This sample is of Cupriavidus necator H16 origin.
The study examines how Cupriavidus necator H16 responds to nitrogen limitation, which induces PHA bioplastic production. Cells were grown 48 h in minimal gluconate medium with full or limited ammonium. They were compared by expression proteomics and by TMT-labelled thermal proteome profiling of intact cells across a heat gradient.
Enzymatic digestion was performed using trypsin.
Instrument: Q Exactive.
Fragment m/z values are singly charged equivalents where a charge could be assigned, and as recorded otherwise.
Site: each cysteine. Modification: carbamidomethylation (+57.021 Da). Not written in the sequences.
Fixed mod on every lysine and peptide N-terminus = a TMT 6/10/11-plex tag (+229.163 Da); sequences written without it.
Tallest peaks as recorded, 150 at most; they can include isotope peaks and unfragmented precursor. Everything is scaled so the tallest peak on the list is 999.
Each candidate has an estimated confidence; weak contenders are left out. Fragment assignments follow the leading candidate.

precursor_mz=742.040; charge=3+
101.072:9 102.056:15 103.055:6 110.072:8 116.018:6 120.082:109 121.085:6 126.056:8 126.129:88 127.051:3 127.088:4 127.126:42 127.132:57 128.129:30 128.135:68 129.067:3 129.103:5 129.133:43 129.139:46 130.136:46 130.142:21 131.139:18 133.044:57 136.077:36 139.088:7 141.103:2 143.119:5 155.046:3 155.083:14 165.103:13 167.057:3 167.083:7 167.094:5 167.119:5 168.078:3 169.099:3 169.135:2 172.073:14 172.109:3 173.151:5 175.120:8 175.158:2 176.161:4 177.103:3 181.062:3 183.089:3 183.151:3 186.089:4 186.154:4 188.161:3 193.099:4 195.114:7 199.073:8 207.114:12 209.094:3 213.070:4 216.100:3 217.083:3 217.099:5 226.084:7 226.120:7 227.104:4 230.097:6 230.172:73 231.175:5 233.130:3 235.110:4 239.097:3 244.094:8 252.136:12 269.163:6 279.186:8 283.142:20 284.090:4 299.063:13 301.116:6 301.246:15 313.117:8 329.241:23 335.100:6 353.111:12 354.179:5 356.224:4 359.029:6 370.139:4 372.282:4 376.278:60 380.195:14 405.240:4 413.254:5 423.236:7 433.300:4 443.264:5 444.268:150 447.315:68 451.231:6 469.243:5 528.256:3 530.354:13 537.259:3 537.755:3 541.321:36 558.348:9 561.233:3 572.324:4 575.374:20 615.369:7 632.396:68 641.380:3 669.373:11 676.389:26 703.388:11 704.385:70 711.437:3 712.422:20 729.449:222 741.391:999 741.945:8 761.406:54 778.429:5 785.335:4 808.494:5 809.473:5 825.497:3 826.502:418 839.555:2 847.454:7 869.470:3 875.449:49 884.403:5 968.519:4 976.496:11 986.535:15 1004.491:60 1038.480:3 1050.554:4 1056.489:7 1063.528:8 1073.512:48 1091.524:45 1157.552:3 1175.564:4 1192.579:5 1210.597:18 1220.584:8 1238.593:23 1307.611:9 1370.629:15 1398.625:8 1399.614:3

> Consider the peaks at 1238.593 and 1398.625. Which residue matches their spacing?
Delta = 160.032; match: cysteine (C) with carbamidomethylation (residue mass 160.031).

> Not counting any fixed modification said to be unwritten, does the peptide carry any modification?
No.

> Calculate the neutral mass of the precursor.
2223.098 Da; that is (m/z − 1.00728) times 3.

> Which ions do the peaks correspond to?
| m/z | ion |
|---|---|
| 376.28 | y1 |
| 447.32 | y2 |
| 575.37 | y3 |
| 632.40 | y4 |
| 729.45 | y5 |
| 826.50 | y6 |
| 986.54 | y7 |
| 329.24 | b1 |
| 444.27 | b2 |
| 541.32 | b3 |
| 704.39 | b4 |
| 761.41 | b5 |
| 875.45 | b6 |
| 1004.49 | b7 |
| 1091.52 | b8 |
| 1238.59 | b9 |
| 1398.63 | b10 |
| 558.35 | y3-NH3 |
| 615.37 | y4-NH3 |
| 712.42 | y5-NH3 |
| 809.47 | y6-NH3 |
| 405.24 | y6-NH3^2+ |
| 1073.51 | b8-H2O |
| 1220.58 | b9-H2O |
| 301.25 | a1 |
| 676.39 | a4 |
| 847.45 | a6 |
| 976.50 | a7 |
| 1063.53 | a8 |
| 1210.60 | a9 |
| 1370.63 | a10 |
| 127.09 | PG-CO internal |
| 155.08 | PG internal |
| 167.12 | PP-CO internal |
| 172.07 | GN internal |
| 186.09 | GQ internal |
| 195.11 | PP internal |
| 199.07 | ES-H2O internal |
| 207.11 | SF-CO internal |
| 216.10 | NE-CO internal |
| 217.08 | ES internal |
| 217.10 | SF-H2O internal |
| 226.08 | NE-H2O internal |
| 235.11 | SF internal |
| 244.09 | NE internal |
| 252.14 | PPG internal |
| 283.14 | PGQ internal |
| 301.12 | GNE internal |
| 354.18 | PGQA internal |
| 380.20 | PPGQ internal |
| 451.23 | PPGQA internal |
| 561.23 | PYGNE internal |
| 101.07 | immonium Q |
| 102.06 | immonium E |
| 120.08 | immonium F |
| 133.04 | immonium C(cam) |
| 136.08 | immonium Y |
| 230.17 | whole tag |
| 126.13 | tag reporter |
| 127.13 | tag reporter |
| 127.13 | tag reporter |
| 128.13 | tag reporter |
| 128.14 | tag reporter |
| 129.13 | tag reporter |
| 129.14 | tag reporter |
| 130.14 | tag reporter |
| 130.14 | tag reporter |
| 131.14 | tag reporter |
| 121.09 | immonium F M+1 |
| 231.18 | whole tag M+1 |

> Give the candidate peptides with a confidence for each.
VDPYGNESFCPPGQAK
Estimated probability: 99%

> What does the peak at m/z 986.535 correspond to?
m/z 986.535, ion y7, the last 7 residues (CPPGQAK), charge 1+.

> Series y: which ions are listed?
y1, y2, y3, y4, y5, y6 and y7.

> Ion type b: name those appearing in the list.
b1, b2, b3, b4, b5, b6, b7, b8, b9 and b10.

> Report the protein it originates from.
Lipoprotein (E6A55_23315, A0AAE5ZK41), residues 45 to 60.